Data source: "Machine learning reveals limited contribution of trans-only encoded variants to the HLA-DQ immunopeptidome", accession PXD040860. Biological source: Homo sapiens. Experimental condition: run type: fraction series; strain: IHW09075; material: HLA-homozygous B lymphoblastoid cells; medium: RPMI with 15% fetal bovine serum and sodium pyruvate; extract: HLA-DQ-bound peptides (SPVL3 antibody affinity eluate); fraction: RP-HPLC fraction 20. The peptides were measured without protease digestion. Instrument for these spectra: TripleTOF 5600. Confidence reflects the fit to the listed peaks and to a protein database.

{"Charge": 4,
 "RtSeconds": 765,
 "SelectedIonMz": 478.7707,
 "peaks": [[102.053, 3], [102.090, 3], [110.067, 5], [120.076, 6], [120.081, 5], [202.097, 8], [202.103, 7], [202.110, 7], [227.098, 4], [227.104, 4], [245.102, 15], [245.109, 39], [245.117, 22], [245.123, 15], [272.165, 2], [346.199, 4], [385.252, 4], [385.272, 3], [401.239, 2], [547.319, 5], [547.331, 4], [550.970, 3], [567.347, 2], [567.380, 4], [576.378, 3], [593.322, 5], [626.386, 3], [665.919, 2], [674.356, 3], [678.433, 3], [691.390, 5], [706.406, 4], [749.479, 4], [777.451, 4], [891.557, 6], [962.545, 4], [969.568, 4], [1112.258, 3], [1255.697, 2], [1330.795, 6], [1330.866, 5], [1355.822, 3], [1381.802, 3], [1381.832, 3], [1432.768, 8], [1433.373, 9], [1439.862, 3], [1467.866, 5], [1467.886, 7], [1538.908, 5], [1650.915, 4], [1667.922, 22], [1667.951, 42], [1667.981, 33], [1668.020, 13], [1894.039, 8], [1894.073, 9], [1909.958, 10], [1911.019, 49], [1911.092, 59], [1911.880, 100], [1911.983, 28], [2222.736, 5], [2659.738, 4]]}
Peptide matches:
- KKRYDLSALVRHAEPE [0.90]
Molecular formula: C84H138N26O25; Calculated mass: 1911.0326 Da; Mass error: +11.0 ppm; Bonds covered: 7 of 15; From protein: Cation-independent mannose-6-phosphate receptor (IGF2R, P11717)
Identified fragments: imm. E = 102.053, y2-H2O = 227.104, y2 = 245.117, b5^2 = 346.199, b4 = 576.378, b11^2 = 665.919, b5-NH3 = 674.356, b5 = 691.390, b8 = 962.545, b11 = 1330.795, a12 = 1439.862, b12 = 1467.866, b13 = 1538.908, b14-NH3 = 1650.915, b14 = 1667.922